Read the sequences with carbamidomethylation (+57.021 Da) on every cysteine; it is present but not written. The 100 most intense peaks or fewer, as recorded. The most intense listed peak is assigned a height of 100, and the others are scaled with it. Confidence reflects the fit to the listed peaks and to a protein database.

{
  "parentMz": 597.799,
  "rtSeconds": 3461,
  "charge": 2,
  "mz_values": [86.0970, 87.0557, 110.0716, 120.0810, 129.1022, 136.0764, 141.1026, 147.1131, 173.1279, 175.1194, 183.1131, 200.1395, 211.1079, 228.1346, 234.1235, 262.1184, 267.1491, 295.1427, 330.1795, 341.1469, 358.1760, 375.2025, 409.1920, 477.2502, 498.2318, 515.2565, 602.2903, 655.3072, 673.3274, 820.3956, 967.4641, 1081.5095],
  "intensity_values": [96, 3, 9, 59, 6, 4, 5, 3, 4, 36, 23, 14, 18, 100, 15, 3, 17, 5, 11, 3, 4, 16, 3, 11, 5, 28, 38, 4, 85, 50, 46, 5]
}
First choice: LNFFASPQDR
Confidence: very strong, 99%
Other candidates: nothing close
Modified residues: none
Elemental formula: C54H79N15O16
Matched intensity: 88%
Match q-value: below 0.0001
Stretches of unproven order: P7-D9
Assignments: 175.1194 -> y1, 515.2565 -> y4, 602.2903 -> y5, 673.3274 -> y6, 820.3956 -> y7, 967.4641 -> y8, 1081.5095 -> y9, 228.1346 -> b2, 375.2025 -> b3, 498.2318 -> y4-17, 211.1079 -> b2-17, 358.1760 -> b3-17, 200.1395 -> a2, 234.1235 -> int. NF-28, 262.1184 -> int. NF, 267.1491 -> int. FF-28, 295.1427 -> int. FF, 341.1469 -> int. PQD, 86.0970 -> imm L/I, 87.0557 -> imm N, 120.0810 -> imm F

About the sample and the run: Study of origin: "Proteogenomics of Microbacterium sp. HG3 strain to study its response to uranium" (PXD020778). Organism: Microbacterium sp. The sample: strain: HG3. The protein sample was treated with trypsin for digestion. The measurements were made on Q Exactive HF.